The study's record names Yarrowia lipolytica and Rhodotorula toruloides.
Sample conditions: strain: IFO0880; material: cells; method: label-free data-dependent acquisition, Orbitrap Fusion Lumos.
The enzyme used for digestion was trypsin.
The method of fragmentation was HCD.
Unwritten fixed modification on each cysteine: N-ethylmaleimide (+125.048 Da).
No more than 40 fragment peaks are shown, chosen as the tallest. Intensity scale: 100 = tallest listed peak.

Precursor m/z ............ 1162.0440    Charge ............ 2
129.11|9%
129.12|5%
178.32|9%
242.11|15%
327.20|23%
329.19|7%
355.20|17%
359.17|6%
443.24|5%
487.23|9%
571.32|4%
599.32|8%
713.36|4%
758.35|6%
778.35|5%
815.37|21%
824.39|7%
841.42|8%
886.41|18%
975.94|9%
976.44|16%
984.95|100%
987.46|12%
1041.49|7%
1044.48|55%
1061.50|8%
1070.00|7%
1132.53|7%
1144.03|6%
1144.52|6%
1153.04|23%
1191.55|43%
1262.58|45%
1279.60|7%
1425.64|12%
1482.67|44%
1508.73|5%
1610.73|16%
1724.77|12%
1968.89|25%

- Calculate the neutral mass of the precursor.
  Mass (neutral) 2322.073 Da, computed as (m/z − 1.00728) × 2.

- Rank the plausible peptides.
  - PSGLPFNQGYAFGTAGSNNNGPR (0.99)

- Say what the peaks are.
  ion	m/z
y19++	984.95
y11	1044.48
y13	1262.58
y15	1482.67
y12	1191.55
y19	1968.89
precursor-H2O++	1153.04
a4	327.20
y8	815.37
y9	886.41
b4	355.20
y16	1610.73
y19-NH3++	976.44
b3	242.11
y14	1425.64
y10	987.46
y17	1724.77
PFNQ internal	487.23
imm(R)	129.11
y19-H2O++	975.94
b8	841.42
b10	1061.50
b6	599.32
y20++	1041.49
y3	329.19
b11	1132.53
b8-NH3	824.39
b12	1279.60
y21++	1070.00
PFN internal	359.17
y7	758.35
b15	1508.73
y4	443.24
b7	713.36
a6	571.32

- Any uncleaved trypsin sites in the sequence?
  No.

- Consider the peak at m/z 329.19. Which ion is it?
  The ion y3 accounts for m/z 329.19: the last 3 residues (GPR), charge 1+.

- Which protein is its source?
  cAMP-dependent protein kinase regulatory subunit (FGENESH: predicted gene_6.472, A0A0K3CD72, Rhodotorula toruloides), residues 32 to 54.